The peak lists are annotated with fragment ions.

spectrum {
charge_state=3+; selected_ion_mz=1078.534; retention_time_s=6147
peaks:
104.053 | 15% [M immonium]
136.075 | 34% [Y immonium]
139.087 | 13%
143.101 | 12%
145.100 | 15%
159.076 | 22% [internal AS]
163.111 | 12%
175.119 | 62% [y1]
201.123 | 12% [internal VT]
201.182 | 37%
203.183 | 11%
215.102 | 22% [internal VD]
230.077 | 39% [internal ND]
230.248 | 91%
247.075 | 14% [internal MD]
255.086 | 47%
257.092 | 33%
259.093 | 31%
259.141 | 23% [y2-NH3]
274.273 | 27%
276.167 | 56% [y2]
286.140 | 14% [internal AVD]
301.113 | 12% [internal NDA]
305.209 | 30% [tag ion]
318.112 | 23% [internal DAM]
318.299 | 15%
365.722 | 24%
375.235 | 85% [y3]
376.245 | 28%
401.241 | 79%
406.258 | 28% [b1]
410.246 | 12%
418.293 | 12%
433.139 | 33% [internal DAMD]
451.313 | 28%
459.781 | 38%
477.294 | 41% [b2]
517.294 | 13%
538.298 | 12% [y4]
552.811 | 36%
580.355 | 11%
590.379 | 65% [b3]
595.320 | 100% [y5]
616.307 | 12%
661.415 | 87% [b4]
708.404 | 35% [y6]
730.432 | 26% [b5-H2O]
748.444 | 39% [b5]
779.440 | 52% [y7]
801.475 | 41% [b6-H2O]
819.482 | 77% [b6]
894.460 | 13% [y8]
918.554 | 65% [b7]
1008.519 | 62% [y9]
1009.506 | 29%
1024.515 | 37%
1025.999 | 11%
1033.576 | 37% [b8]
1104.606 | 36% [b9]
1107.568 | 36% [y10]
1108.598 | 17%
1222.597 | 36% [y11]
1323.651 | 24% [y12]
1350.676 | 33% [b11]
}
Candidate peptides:
- (+304.21)-TALASAVDAMDFINDATDVNDALGYVTR [99%]
Modifications: an iTRAQ 8-plex tag on the N-terminus
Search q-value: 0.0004
Protein: Collagen alpha-1(VI) chain (COL6A1, P12109)
Location: 898-925
Taxon: Homo sapiens
Stretches of unproven order: M10-D11, F12-A16

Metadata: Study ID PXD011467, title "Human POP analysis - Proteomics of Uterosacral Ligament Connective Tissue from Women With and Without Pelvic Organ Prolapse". Origin (species): Homo sapiens. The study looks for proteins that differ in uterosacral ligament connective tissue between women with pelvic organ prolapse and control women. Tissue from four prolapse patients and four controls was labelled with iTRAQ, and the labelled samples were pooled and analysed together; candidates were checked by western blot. Sample details: material: uterosacral ligament connective tissue. The enzyme used for digestion was trypsin. Instrument | Q Exactive.